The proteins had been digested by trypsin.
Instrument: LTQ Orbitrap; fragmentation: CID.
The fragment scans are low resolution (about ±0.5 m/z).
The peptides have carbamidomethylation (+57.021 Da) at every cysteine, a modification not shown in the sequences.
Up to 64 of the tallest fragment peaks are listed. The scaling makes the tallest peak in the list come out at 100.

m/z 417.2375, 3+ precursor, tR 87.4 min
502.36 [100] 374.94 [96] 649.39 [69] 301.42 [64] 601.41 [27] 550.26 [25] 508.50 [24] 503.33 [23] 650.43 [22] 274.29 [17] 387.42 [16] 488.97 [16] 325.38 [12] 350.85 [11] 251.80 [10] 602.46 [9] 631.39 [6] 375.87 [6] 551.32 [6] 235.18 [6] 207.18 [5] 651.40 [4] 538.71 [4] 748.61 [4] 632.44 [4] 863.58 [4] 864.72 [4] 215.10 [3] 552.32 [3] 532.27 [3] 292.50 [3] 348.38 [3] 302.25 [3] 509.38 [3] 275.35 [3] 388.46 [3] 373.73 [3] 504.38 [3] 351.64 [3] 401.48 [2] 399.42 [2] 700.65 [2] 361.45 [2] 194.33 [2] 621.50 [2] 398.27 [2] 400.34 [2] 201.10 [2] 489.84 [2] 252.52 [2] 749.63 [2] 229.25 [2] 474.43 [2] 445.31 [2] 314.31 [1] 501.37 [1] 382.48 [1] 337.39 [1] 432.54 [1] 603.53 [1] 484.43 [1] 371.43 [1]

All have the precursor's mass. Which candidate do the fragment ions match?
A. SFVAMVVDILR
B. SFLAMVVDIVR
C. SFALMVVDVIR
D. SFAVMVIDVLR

B fits best.

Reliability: 99%
Fragment matches: 502.36 [y4] | 374.94 [b7(2+)] | 649.39 [b6] | 301.42 [y5(2+)] | 601.41 [y5] | 550.26 [b5] | 508.50 [y9(2+)] | 503.33 [y4 isotope] | 650.43 [b6 isotope] | 274.29 [y2] | 387.42 [y3] | 488.97 [b9(2+)] | 325.38 [b6(2+)] | 350.85 [y6(2+)] | 251.80 [y4(2+)] | 602.46 [y5 isotope] | 631.39 [b6-H2O] | 551.32 [b5 isotope] | 235.18 [b2] | 207.18 [a2] | 748.61 [b7] | 863.58 [b8] | 348.38 [b3] | 388.46 [y3 isotope] | 700.65 [y6] | 194.33 [y3(2+)] | 749.63 [b7 isotope]